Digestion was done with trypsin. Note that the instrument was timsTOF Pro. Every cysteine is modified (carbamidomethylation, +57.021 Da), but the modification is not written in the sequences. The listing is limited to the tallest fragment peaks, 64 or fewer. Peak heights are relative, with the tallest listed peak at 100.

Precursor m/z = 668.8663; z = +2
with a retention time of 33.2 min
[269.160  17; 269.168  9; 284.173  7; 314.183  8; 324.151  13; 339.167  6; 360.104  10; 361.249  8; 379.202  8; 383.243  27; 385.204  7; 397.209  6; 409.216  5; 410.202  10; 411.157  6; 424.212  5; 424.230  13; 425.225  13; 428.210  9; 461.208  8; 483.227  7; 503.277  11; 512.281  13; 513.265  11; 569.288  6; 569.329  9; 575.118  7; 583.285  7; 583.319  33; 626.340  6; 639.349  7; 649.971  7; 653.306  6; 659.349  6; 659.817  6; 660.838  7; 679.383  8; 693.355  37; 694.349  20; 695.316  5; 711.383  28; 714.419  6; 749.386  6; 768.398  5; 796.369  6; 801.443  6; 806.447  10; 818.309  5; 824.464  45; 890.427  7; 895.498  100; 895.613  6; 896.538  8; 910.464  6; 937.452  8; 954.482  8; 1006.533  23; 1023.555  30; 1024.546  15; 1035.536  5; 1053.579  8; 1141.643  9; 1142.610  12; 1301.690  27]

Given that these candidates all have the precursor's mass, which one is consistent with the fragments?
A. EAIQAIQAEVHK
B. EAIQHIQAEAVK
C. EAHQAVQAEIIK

A, that is, EAIQAIQAEVHK.

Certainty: almost certain
Peak annotations:
y2: 284.173
y3: 383.243
y4: 512.281
y5: 583.319
y6: 711.383
y7: 824.464
y8: 895.498
y9: 1023.555
b5: 513.265
b6: 626.340
b9: 954.482
y6-H2O: 693.355
y6-NH3: 694.349
y7-H2O: 806.447
y9-NH3: 1006.533
y9-H2O²⁺: 503.277
b4-H2O: 424.212
b9-NH3: 937.452
b10-H2O: 1035.536